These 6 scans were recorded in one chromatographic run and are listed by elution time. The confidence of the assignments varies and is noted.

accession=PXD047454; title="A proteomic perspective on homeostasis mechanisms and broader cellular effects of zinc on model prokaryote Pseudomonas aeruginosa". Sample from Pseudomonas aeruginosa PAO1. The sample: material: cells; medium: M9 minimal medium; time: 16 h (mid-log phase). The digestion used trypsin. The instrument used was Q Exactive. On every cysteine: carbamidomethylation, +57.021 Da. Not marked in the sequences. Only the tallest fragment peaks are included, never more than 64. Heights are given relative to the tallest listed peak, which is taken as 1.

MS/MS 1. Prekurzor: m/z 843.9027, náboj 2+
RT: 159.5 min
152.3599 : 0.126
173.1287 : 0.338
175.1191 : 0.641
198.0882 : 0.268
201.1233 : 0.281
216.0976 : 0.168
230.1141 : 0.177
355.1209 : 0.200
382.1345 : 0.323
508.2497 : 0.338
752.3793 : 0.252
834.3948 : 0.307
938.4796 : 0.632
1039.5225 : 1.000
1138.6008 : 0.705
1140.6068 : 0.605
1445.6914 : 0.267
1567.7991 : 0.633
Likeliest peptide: QNSSMVTSVMLGEFR at M+1
Assignment confidence: 0.90
Elemental formula: C70H116N20O24S2
Matched intensity: 62%
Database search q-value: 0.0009
Identified fragments:
1039.5225,y9
1138.6008,y10
175.1191,y1
938.4796,y8
173.1287,internal VT-CO
508.2497,y4
834.3948,p-H2O^2
201.1233,internal VT
752.3793,y6

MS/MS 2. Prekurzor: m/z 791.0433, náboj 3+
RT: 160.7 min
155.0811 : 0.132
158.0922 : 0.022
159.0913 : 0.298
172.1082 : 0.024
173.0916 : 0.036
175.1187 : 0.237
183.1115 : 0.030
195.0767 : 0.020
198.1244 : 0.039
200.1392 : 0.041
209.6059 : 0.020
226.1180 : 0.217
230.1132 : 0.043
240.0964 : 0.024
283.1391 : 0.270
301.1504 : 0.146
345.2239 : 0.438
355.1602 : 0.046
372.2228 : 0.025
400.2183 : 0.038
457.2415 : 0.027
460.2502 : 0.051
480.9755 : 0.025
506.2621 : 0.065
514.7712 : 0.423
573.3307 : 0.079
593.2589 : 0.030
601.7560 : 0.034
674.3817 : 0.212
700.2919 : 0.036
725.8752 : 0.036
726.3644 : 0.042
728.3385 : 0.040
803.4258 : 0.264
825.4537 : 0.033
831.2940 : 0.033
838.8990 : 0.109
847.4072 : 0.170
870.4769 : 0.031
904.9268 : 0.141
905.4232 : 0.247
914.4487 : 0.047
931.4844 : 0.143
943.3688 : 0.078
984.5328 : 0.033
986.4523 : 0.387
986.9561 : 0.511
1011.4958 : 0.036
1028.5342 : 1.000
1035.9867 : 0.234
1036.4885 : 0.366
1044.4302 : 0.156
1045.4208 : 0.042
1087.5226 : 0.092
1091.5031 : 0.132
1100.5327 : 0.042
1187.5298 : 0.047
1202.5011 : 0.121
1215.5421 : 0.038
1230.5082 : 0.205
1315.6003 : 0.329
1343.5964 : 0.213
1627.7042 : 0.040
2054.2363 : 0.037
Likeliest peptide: ATQVYDQDTWLPQETLDAVR, carrying a sodium ion in place of a proton (+21.982 Da) at an undetermined site
Assignment confidence: 0.90
Identified fragments:
1028.5342,y9
986.9561,y16^2 13C
345.2239,y3
514.7712,y9^2
986.4523,y16^2
1036.4885,y17^2 13C
159.0913,immonium W
283.1391,b3-H2O
803.4258,y7
905.4232,y15^2 13C
175.1187,y1
1035.9867,y17^2
226.1180,internal PQ
1343.5964,b11
674.3817,y6
1230.5082,b10
847.4072,y14^2
1044.4302,b9
301.1504,b3
931.4844,y8
904.9268,y15^2
1091.5031,y18-NH3^2
155.0811,b2-H2O
1202.5011,a10
838.8990,y14-NH3^2
573.3307,y5
943.3688,b8
506.2621,y9-NH3^2
460.2502,y4
914.4487,y8-NH3
355.1602,internal PQE
230.1132,internal TQ
198.1244,internal PQ-CO
400.2183,b4
1011.4958,y9-NH3
173.0916,b2
457.2415,y8-H2O^2
372.2228,a4
158.0922,y1-NH3

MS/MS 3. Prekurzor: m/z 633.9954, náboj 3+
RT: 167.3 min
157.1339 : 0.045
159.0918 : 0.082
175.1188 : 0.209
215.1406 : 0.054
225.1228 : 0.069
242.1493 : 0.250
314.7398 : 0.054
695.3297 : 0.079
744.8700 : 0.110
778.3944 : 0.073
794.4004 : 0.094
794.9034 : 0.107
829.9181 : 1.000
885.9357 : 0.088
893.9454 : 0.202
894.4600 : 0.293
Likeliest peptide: IQAVVSSETLENYLGVR + a sodium ion in place of a proton (+21.982 Da) (site open)
Assignment confidence: 0.40
Identified fragments:
829.9181,y15^2
242.1493,b2
175.1188,y1
893.9454,y16^2
744.8700,y13^2
794.9034,y14^2 13C
794.4004,y14^2
695.3297,y12^2
225.1228,b2-NH3

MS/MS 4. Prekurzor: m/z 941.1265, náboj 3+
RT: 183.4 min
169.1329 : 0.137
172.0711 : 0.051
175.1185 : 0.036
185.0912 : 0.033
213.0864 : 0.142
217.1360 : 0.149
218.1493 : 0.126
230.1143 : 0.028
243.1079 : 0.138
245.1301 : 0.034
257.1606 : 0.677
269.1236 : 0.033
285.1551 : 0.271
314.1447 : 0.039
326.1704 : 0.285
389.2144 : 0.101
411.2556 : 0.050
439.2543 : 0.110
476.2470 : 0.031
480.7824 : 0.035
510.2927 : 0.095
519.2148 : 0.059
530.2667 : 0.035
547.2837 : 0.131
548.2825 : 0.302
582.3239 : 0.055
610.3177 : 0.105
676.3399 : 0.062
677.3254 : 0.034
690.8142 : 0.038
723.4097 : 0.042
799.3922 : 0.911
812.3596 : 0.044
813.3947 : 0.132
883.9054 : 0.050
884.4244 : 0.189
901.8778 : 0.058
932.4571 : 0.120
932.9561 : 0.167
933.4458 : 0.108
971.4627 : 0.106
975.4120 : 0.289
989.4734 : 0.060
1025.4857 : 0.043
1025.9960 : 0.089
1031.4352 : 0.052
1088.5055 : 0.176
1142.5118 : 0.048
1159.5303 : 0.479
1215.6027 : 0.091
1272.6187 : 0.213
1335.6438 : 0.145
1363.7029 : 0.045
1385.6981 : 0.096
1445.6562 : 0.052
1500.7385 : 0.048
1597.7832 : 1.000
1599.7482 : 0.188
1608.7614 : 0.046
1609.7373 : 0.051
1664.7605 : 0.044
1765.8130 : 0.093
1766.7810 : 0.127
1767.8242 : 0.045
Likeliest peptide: LMNQANVAIVSAYN[+0.9840]DMLSAHQPFER at M+1
Assignment confidence: 0.50
Other possibilities: LMNQANVAIVSAYNDMLSAHQPFER at M+2, probability 0.35
Identified fragments (first sequence):
548.2825,y4
884.4244,y7
217.1360,a2
813.3947,y6
1766.7810,y15
933.4458,y16^2
971.4627,y8
1215.6027,y10
1025.9960,y18^2 13C
676.3399,y5
1445.6562,y12
883.9054,y15^2
1025.4857,y18^2
175.1185,y1
530.2667,y4-H2O
245.1301,b2

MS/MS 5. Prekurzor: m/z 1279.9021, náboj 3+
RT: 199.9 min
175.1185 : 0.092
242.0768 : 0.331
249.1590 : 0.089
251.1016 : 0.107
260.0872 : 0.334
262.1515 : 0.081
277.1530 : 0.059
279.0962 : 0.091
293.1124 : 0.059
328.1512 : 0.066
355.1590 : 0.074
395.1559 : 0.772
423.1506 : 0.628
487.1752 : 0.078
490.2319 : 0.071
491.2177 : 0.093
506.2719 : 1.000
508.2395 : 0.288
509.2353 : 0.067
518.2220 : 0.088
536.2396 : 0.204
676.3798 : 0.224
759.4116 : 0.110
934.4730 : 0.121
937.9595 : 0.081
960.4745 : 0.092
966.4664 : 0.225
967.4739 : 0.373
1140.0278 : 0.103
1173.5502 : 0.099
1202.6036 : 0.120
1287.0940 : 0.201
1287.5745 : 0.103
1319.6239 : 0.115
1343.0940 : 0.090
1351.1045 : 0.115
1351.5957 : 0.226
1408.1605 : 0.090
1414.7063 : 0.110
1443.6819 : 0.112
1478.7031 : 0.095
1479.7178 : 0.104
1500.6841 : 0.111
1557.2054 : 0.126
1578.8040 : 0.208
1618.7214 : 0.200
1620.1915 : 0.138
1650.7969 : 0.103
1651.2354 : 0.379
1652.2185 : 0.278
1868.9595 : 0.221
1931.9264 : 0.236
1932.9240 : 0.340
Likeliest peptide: GSDYIGDQDAIEYMCSVGPEAVFELEHM[+15.9949]GLPFSR at M+2
Assignment confidence: 0.70
Other possibilities: GSDYIGDQ[+0.9840]DAIEYMCSVGPEAVFELEHM[+15.9949]GLPFSR at M+1, probability 0.15
Identified fragments (first sequence):
506.2719,y4
395.1559,a4
423.1506,b4
1932.9240,y17 13C
260.0872,b3
242.0768,b3-H2O
508.2395,a5
1931.9264,y17
1351.5957,y23^2 13C
966.4664,y17^2
676.3798,y6
536.2396,b5
934.4730,y17-CH4SO^2
1202.6036,y10
1351.1045,y23^2
1500.6841,y26^2
1414.7063,y12-CH4SO
759.4116,y7-CH4SO
251.1016,internal DY-CO
1479.7178,y12 13C
1478.7031,y12
175.1185,y1
960.4745,y8
279.0962,internal DY
249.1590,internal YI-CO
518.2220,b5-H2O
262.1515,y2
937.9595,y16^2
355.1590,internal GPEA
509.2353,internal ELEH
277.1530,internal YI
293.1124,internal EY

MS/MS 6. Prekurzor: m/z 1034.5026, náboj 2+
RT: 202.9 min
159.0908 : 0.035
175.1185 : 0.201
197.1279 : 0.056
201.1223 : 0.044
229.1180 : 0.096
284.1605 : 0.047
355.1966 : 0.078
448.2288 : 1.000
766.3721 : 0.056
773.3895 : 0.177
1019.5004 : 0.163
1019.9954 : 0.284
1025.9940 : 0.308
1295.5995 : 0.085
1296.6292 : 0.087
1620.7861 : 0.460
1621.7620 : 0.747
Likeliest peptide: SPVAFLEALSEEPLDWSR + a sodium ion in place of a proton (+21.982 Da) (site open)
Assignment confidence: 0.40
Identified fragments:
448.2288,y3
1620.7861,b15
1025.9940,p-NH3^2
175.1185,y1
773.3895,y6
229.1180,internal LD
1295.5995,b12
355.1966,b4
766.3721,b7
197.1279,internal PV
284.1605,b3
201.1223,internal LS
159.0908,immonium W